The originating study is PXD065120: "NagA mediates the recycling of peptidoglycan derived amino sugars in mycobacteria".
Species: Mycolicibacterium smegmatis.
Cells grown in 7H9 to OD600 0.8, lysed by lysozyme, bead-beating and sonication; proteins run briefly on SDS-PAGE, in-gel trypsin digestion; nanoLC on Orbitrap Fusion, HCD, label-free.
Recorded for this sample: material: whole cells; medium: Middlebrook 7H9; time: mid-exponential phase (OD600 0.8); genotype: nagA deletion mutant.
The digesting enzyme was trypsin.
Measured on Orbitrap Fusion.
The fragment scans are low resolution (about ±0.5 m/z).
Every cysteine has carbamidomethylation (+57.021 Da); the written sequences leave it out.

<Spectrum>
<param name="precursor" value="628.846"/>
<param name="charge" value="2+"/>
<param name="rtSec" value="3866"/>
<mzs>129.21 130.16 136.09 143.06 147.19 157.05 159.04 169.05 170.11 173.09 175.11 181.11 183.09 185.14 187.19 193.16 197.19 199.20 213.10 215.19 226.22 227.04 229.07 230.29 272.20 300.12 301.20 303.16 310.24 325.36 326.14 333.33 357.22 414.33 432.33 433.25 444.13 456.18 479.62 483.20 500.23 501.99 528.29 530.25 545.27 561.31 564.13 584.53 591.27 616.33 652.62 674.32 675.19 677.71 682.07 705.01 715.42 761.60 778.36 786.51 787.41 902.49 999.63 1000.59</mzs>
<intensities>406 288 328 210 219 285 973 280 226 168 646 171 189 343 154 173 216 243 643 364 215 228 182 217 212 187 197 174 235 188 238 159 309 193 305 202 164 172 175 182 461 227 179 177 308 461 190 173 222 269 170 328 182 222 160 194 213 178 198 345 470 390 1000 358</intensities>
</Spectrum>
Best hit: SAVPDIIEVGTR
Confidence in the match: near certain
Backbone bonds with an ion: 8 of 11
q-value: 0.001
Protein's organism: Mycolicibacterium smegmatis
Peak assignments: 157.05: y1-18, 159.04: b2, 175.11: y1, 432.33: y4, 500.23: y9^2, 561.31: y5, 674.32: y6, 675.19: y6 M+1, 787.41: y7, 902.49: y8, 999.63: y9, 1000.59: y9 M+1